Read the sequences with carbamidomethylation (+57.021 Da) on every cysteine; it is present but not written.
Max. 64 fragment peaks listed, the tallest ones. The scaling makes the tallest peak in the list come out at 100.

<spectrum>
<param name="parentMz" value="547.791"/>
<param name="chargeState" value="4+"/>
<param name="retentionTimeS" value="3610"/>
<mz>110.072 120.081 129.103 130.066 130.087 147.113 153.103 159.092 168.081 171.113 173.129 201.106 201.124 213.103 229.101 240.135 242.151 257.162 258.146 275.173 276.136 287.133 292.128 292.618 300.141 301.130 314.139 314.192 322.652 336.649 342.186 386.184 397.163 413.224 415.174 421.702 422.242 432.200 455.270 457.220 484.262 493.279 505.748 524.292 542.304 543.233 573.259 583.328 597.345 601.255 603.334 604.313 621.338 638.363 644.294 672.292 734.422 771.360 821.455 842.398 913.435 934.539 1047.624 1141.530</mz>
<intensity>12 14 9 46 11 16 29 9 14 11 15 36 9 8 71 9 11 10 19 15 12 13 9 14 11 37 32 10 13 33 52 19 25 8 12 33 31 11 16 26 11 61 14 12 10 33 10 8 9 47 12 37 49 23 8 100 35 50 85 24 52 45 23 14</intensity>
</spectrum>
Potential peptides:
1) HYNWAVAAPMILSLQAFQK	confident
Formula: C103H154N26O25S | Intensity explained: 83% | Bonds covered: 17 of 18 | Protein's organism: Homo sapiens | Stretches of unproven order: H1-Y2
Assignments:
m/z 672.29: b5
m/z 821.46: y7
m/z 229.10: int PM
m/z 493.28: y4
m/z 342.19: int PMI
m/z 913.44: b8
m/z 771.36: b6
m/z 621.34: y5
m/z 601.26: b4
m/z 934.54: y8
m/z 604.31: y5-17
m/z 301.13: b2
m/z 201.11: int PM-28
m/z 734.42: y6
m/z 336.65: b5^2
m/z 421.70: b7^2
m/z 422.24: y3
m/z 457.22: b8^2
m/z 397.16: b3-18
m/z 842.40: b7
m/z 1047.62: y9
m/z 638.36: y11^2
m/z 386.18: b6^2
m/z 258.15: y2-17
m/z 455.27: int PMIL
m/z 147.11: y1
m/z 173.13: int LS-28
m/z 275.17: y2
m/z 505.75: b9^2
m/z 120.08: Imm-F
m/z 1141.53: b10
m/z 292.62: b4-17^2
m/z 110.07: Imm-H
m/z 415.17: b3
m/z 276.14: int FQ
m/z 171.11: int AV
m/z 130.09: y1-17
m/z 242.15: int LQ
m/z 300.14: int APM
m/z 573.26: a4
m/z 257.16: y2-18
m/z 542.30: int PMILS
m/z 292.13: b4-18^2
m/z 240.14: int AAP
m/z 201.12: int LS
m/z 129.10: y1-18
m/z 159.09: Imm-W
m/z 644.29: a5
m/z 413.22: int APMI

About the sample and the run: The analysed material came from Homo sapiens. Protein cleavage by trypsin. Fragmentation | HCD.